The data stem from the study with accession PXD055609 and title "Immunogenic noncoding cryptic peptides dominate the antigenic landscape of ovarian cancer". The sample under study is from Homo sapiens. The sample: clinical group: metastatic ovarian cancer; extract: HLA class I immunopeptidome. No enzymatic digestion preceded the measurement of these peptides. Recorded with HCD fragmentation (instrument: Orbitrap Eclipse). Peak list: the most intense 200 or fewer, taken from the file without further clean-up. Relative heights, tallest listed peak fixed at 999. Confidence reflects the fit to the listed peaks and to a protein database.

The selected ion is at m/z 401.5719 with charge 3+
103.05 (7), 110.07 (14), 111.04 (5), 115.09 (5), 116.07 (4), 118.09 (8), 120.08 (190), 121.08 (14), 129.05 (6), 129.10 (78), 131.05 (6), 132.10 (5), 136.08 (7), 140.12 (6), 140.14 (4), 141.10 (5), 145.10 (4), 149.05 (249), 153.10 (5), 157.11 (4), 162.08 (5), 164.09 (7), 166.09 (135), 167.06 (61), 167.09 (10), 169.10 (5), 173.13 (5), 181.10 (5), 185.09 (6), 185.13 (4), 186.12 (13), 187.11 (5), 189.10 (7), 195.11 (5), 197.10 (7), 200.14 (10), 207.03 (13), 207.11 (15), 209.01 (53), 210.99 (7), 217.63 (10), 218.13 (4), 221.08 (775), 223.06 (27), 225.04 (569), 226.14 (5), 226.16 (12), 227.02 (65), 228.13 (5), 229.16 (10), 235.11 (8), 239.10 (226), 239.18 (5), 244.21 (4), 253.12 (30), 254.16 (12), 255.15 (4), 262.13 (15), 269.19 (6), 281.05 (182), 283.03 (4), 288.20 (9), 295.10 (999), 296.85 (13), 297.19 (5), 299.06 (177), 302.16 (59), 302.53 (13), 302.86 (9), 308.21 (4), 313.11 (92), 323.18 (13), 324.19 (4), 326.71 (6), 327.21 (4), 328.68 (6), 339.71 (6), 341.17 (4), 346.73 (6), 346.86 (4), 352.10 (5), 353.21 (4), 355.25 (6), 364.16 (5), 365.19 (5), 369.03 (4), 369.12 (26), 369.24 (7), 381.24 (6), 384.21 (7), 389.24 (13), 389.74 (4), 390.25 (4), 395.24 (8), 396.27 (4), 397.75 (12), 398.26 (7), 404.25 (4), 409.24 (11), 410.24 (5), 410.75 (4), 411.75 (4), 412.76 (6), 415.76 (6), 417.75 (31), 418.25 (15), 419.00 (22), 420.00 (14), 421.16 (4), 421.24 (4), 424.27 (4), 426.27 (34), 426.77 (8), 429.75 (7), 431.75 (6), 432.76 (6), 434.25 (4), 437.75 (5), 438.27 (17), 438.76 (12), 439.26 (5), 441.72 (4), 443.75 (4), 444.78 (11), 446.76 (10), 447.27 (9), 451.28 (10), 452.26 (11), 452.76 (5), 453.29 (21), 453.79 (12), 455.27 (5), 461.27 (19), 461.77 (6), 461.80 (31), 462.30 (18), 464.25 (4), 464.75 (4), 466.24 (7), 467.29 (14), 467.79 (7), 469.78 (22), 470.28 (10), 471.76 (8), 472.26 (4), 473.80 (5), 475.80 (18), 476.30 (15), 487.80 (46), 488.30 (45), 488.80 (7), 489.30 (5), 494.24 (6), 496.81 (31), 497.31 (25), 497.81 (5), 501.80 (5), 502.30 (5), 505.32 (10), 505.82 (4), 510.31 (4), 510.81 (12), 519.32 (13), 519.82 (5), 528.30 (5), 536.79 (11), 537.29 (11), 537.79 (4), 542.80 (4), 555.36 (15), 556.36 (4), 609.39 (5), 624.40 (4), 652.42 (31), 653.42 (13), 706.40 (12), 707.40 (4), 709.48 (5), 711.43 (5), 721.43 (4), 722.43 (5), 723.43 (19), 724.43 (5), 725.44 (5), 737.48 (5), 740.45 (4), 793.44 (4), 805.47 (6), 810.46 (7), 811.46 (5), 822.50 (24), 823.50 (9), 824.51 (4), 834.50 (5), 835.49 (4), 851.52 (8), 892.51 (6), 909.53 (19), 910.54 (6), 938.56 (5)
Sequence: KPRKNLNVSF (prob. 90%)
Mods: none | Elemental formula: C54H91N17O14 | Calculated monoisotopic mass: 1201.6931 Da | Precursor mass error: +0.6 ppm | Bonds covered: 6 of 9 | Organism: Homo sapiens | Neutral mass: 1201.694 Da | Order not shown by the fragments: K1-P2, R3-N5
Peaks accounted for:
- y1+, 166.09
- y2+, 253.12
- b2+, 226.16
- b5+, 624.40
- b6+, 737.48
- b6++, 369.24
- b7+, 851.52
- b7++, 426.27
- b8++, 475.80
- b9++, 519.32
- y2-H2O+, 235.11
- b7-NH3+, 834.50
- b7-NH3++, 417.75
- b8-NH3++, 467.29
- b9-H2O++, 510.31
- b9-NH3++, 510.81
- a6+, 709.48
- imm(F), 120.08
- imm(F) M+1, 121.08
- y1+ M+1, 167.09
- b7-NH3++ M+1, 418.25
- b7++ M+1, 426.77
- b8-NH3++ M+1, 467.79
- b8++ M+1, 476.30
- b9++ M+1, 519.82
- b7-NH3+ M+1, 835.49